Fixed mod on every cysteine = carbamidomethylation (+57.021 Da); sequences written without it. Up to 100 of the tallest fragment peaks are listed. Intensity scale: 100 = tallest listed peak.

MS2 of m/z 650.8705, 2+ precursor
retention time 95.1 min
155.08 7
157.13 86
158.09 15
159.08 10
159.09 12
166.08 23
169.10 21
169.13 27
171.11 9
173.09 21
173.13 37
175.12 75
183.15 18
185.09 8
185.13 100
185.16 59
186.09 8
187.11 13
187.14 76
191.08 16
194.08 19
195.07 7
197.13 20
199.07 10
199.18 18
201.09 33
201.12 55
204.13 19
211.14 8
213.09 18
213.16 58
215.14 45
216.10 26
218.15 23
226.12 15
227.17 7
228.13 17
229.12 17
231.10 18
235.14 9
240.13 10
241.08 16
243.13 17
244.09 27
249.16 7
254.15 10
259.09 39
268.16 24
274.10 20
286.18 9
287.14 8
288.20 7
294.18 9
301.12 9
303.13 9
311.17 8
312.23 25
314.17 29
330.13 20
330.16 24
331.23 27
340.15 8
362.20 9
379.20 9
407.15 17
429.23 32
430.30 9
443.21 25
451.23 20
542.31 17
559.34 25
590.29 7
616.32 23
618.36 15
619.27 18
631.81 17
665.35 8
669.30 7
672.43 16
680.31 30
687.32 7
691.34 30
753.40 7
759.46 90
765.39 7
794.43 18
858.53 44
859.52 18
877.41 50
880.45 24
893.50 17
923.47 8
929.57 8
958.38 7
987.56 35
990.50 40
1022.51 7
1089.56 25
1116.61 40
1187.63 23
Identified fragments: [(157.13, "a2"), (185.13, "b2"), (201.12, "y2-NH3"), (218.15, "y2"), (286.18, "a3"), (314.17, "b3"), (330.13, "int(AEE)"), (330.16, "int(SLE)"), (331.23, "y3"), (429.23, "int(EVSL)"), (430.30, "y4"), (443.21, "b4"), (542.31, "y5-NH3"), (559.34, "y5"), (672.43, "y6"), (759.46, "y7"), (858.53, "y8"), (987.56, "y9"), (1116.61, "y10")]
Proposed peptides:
  LAEEVSLEVIAK [firm, 99%]
Calculated mass: 1299.7286 Da
Explained intensity: 31%
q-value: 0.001

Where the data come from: Digestion protease: trypsin. Instrument | Q Exactive.